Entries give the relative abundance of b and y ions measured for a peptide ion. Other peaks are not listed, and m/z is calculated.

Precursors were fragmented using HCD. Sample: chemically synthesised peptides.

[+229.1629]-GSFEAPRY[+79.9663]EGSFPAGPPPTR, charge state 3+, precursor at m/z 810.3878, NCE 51
<peaks>
> [175.1190]=74 "y1"
> [276.1666]=5 "y2"
> [287.1917]=30 "b1"
> [373.2194]=20 "y3"
> [374.2237]=65 "b2"
> [470.2722]=30 "y4"
> [487.7665]=8 "b7^2"
> [521.2921]=49 "b3"
> [567.3250]=25 "y5"
> [624.3464]=20 "y6"
> [650.3347]=100 "b4"
> [673.8026]=4 "b9^2"
> [695.3835]=13 "y7"
> [702.3134]=4 "b10^2"
> [721.3718]=42 "b5"
> [745.8293]=7 "b11^2"
> [792.4363]=17 "y8"
> [806.3694]=5 "y14^2"
> [818.4246]=3 "b6"
> [939.5047]=4 "y9"
> [1083.5582]=8 "y11"
> [1455.6304]=2 "y13"
</peaks>

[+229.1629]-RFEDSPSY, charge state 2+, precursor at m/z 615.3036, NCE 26
<peaks>
> [182.0812]=10 "y1"
> [269.1132]=5 "y2"
> [366.1660]=25 "y3"
> [386.2713]=4 "b1"
> [389.2083]=100 "b4^2"
> [432.7243]=25 "b5^2"
> [453.1980]=18 "y4"
> [481.2507]=16 "b6^2"
> [524.7667]=40 "b7^2"
> [662.3823]=3 "b3"
> [777.4092]=38 "b4"
> [864.4413]=18 "b5"
> [1048.5261]=7 "b7"
</peaks>

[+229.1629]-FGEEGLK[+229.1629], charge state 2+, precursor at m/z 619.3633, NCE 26
<peaks>
> [376.2757]=76 "y1"
> [377.2386]=78 "b1"
> [434.2601]=17 "b2"
> [489.3598]=15 "y2"
> [546.3813]=99 "y3"
> [563.3027]=81 "b3"
> [675.4238]=72 "y4"
> [692.3453]=85 "b4"
> [749.3668]=21 "b5"
> [804.4664]=15 "y5"
> [861.4879]=100 "y6"
> [862.4508]=56 "b6"
</peaks>

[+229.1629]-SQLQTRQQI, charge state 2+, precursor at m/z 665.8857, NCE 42
<peaks>
> [132.1019]=9 "y1"
> [260.1605]=5 "y2"
> [317.2022]=50 "b1"
> [388.2191]=4 "y3"
> [445.2608]=100 "b2"
> [472.2798]=44 "b6^2"
> [536.3090]=12 "b7^2"
> [544.3202]=12 "y4"
> [558.3448]=73 "b3"
> [600.3383]=14 "b8^2"
> [645.3679]=13 "y5"
> [686.4034]=65 "b4"
> [773.4265]=18 "y6"
> [787.4511]=22 "b5"
> [886.5105]=15 "y7"
> [943.5522]=6 "b6"
> [1014.5691]=13 "y8"
> [1071.6108]=1 "b7"
</peaks>

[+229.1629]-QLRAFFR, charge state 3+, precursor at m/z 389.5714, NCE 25
<peaks>
> [120.0811]=37 "F immonium"
> [175.1190]=53 "y1"
> [235.1315]=8 "y3^2"
> [270.6501]=7 "y4^2"
> [314.2106]=52 "b3^2"
> [322.1874]=32 "y2"
> [348.7007]=5 "y5^2"
> [349.7292]=11 "b4^2"
> [358.2288]=71 "b1"
> [405.2427]=18 "y6^2"
> [423.2634]=64 "b5^2"
> [469.2558]=60 "y3"
> [471.3128]=39 "b2"
> [496.7976]=86 "b6^2"
> [540.2929]=100 "y4"
> [845.5195]=4 "b5"
</peaks>

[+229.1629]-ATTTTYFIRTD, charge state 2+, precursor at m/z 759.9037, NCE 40
<peaks>
> [134.0448]=3 "y1"
> [235.0925]=23 "y2"
> [301.2073]=87 "b1"
> [391.1936]=26 "y3"
> [402.2550]=37 "b2"
> [503.3027]=28 "b3"
> [504.2776]=15 "y4"
> [604.3503]=42 "b4"
> [642.8611]=33 "b9^2"
> [651.3461]=11 "y5"
> [693.3849]=5 "b10^2"
> [705.3980]=100 "b5"
> [814.4094]=16 "y6"
> [868.4614]=78 "b6"
> [915.4570]=12 "y7"
> [1015.5298]=43 "b7"
> [1016.5048]=27 "y8"
> [1117.5524]=15 "y9"
> [1128.6139]=13 "b8"
> [1218.6001]=22 "y10"
</peaks>

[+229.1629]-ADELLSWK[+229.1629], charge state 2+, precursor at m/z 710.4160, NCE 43
<peaks>
> [301.2073]=24 "b1"
> [376.2757]=55 "y1"
> [416.2343]=91 "b2"
> [545.2769]=100 "b3"
> [562.3550]=34 "y2"
> [649.3871]=40 "y3"
> [658.3609]=68 "b4"
> [762.4711]=17 "y4"
> [771.4450]=33 "b5"
> [858.4770]=17 "b6"
> [875.5552]=7 "y5"
> [1004.5978]=6 "y6"
> [1044.5563]=1 "b7"
> [1119.6248]=3 "y7"
</peaks>

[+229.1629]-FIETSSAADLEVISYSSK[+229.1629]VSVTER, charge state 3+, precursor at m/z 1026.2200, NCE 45
<peaks>
> [175.1190]=57 "y1"
> [304.1616]=4 "y2"
> [377.2386]=100 "b1"
> [405.2092]=10 "y3"
> [490.3227]=55 "b2"
> [504.2776]=6 "y4"
> [591.3097]=11 "y5"
> [619.3653]=87 "b3"
> [690.3781]=11 "y6"
> [720.4130]=45 "b4"
> [736.4013]=6 "y11^2"
> [807.4450]=31 "b5"
> [894.4770]=36 "b6"
> [965.5141]=22 "b7"
> [1036.5513]=17 "b8"
> [1047.6360]=7 "y7"
> [1134.6680]=11 "y8"
> [1151.5781]=97 "b9"
> [1221.7001]=12 "y9"
> [1264.6622]=9 "b10"
> [1384.7633]=7 "y10"
> [1393.7048]=8 "b11"
> [1471.7954]=15 "y11"
</peaks>

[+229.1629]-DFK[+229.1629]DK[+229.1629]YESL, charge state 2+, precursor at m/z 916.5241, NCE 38
<peaks>
> [345.1971]=42 "b1"
> [482.7788]=31 "b4^2"
> [492.2656]=9 "b2"
> [661.4078]=34 "b5^2"
> [670.8950]=3 "y7^2"
> [742.9395]=25 "b6^2"
> [744.4291]=100 "y8^2"
> [807.4608]=72 "b7^2"
> [849.5234]=17 "b3"
> [850.9767]=22 "b8^2"
> [868.4977]=84 "y5"
> [964.5504]=98 "b4"
> [983.5247]=17 "y6"
> [1340.7826]=4 "y7"
> [1487.8510]=14 "y8"
</peaks>